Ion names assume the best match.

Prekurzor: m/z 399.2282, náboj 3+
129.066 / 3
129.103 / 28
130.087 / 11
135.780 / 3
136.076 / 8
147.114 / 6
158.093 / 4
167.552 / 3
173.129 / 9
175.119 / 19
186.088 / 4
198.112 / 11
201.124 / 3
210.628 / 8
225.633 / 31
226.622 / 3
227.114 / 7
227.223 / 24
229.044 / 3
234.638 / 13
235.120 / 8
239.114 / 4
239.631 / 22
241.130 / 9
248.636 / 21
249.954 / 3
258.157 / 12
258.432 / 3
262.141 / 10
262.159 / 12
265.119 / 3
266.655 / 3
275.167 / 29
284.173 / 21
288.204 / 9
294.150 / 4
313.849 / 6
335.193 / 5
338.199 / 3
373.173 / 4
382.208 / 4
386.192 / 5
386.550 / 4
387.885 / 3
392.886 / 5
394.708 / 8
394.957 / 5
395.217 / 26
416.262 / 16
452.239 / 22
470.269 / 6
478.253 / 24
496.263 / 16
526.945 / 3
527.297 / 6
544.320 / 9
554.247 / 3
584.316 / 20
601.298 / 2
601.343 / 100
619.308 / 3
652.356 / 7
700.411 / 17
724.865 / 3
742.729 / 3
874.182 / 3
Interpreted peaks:
ion	m/z
y1-NH3	158.093
int(TV-CO)	173.129
y1	175.119
int(GQ)	186.088
b3^2	198.112
int(TV)	201.124
int(HT)	239.114
b4-H2O^2	239.631
b2-NH3	241.130
b4^2	248.636
b2	258.157
y2	288.204
b3	395.217
y3	416.262
b4-H2O	478.253
b4	496.263
y4-NH3	527.297
y4	544.320
y5-NH3	584.316
y5	601.343
b6	652.356
y6	700.411
Best candidate: TRHTVGQQIR [0.99]
PTMs: none | Elemental formula: C49H86N20O15 | Calculated monoisotopic mass: 1194.6582 Da | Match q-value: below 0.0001 | Organism: Danio rerio | Residues whose order the peaks leave open: T1-R2

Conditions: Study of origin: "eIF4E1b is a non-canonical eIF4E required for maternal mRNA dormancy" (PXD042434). organism=Danio rerio. The digestion used trypsin. Fragmented by HCD.